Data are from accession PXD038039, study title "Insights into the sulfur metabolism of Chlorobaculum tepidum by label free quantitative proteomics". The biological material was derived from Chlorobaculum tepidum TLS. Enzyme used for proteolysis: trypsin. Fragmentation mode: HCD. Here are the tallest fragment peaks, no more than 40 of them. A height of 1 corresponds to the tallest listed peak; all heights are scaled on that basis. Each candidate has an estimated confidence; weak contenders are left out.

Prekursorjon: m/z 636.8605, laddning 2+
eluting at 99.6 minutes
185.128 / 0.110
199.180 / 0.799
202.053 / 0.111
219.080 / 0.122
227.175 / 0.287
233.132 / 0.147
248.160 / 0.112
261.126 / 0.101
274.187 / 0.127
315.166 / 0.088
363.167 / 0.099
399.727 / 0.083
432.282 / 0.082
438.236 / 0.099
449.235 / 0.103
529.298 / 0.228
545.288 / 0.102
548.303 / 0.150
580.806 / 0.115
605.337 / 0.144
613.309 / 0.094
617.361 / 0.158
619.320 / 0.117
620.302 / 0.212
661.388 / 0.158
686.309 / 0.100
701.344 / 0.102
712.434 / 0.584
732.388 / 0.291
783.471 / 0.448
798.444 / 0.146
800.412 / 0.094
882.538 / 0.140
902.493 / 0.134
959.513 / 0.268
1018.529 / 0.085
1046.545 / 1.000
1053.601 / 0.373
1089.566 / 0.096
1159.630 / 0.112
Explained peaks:
- y2 +TK, 248.16
- y4 +AL, 432.28
- y6 +AN, 617.36
- y7 +D, 732.39
- y9 +GI, 902.49
- y10 +G, 959.51
- y11 +S, 1046.55
- y12 +L, 1159.63
- b2 +IL, 227.18
- y5-NH3, 529.30
- a2, 199.18
- int AL, 185.13
- int LSGG, 315.17
Sequences that fit:
* ILSGGIDANALTK (99%)
Mods: none | Formula: C55H97N15O19 | Precursor mass error: -1.6 ppm | Matched intensity: 46% | Bond coverage: 8 of 12 | From protein: Transcription termination factor Rho (rho, Q8KFQ8) | Residues: 295-307 | Species: Chlorobaculum tepidum | Residues the ladder does not order: G5-I6, A8-N9, A10-L11, T12-K13